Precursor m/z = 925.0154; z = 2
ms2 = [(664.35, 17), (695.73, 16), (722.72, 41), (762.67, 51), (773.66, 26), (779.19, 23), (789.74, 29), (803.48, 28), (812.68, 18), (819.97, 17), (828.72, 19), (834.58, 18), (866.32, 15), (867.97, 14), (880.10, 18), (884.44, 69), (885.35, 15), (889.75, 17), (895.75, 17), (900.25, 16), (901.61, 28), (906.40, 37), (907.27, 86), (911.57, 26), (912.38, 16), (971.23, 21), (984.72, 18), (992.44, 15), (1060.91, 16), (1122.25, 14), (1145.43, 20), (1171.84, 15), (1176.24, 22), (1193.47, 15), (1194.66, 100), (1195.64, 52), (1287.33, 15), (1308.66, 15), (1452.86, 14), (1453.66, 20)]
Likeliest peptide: ILVAGSNPNVGYTFIGVK
Probability: 90%
Modifications: none | Elemental formula: C86H137N21O24 | Bonds covered: 7 of 17 | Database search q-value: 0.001 | Taxon: Ceratopteris richardii
Interpreted peaks: y6 at 664.35; y15^2+ at 762.67; b9 at 866.32; y8 at 884.44; y8 isotope at 885.35; y11 at 1194.66; y11 isotope at 1195.64; y12 at 1308.66; y14 at 1452.86

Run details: In terms of species, the sample is from Ceratopteris richardii. The sample: run type: fraction series; material: frond extract; extract: native extract, size exclusion chromatography. Peptides were generated by digestion with trypsin. Analysis was carried out on Orbitrap Fusion. Fragment m/z values are accurate only to about 0.5.